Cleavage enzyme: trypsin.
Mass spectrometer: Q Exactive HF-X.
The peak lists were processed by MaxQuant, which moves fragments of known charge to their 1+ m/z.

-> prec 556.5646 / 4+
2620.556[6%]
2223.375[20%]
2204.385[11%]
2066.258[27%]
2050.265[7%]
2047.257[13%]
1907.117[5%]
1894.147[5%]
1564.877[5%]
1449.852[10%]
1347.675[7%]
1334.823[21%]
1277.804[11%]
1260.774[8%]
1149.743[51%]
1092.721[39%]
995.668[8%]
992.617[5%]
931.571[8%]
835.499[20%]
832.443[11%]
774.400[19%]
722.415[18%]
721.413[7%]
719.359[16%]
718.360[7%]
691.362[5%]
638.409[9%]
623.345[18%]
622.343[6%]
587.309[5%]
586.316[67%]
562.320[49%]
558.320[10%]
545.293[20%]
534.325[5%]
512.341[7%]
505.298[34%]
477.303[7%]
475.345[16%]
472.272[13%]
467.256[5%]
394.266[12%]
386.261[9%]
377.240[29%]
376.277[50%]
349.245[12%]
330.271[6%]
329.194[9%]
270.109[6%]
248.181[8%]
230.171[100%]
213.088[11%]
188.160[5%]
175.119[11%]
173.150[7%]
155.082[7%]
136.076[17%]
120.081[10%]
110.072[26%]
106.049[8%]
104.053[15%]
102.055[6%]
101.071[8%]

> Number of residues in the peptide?
Residue count: 14.

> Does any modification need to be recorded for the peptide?
Yes, the following: a TMT 6/10/11-plex tag on the N-terminus, deamidation on N6, a TMT 6/10/11-plex tag on K11 and a TMT 6/10/11-plex tag on K14.

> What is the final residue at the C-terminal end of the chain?
Lysine, written K.

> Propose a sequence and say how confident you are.
(tmt)-FQGPDN(deam)GQGPK(tmt)YVK(tmt) - 0.98

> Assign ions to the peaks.
- 101.071: imm Q
- 120.081: imm F
- 136.076: imm Y
- 155.082: int GP
- 213.088: int PD
- 230.171: cleaved tag
- 270.109: int GPD
- 349.245: a1+
- 376.277: y1+
- 377.240: b1+
- 475.345: y2+
- 477.303: a2+
- 505.298: b2+
- 512.341: int GPK(tmt)
- 534.325: a3+
- 545.293: b3-NH3+
- 562.320: b3+
- 638.409: y3+
- 774.400: b5+
- 995.668: y4+
- 1092.721: y5+
- 1149.743: y6+
- 1260.774: y7-NH3+
- 1277.804: y7+
- 1334.823: y8+
- 1449.852: y9+
- 1564.877: y10+

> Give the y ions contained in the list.
y1, y2, y3, y4, y5, y6, y7, y8, y9 and y10.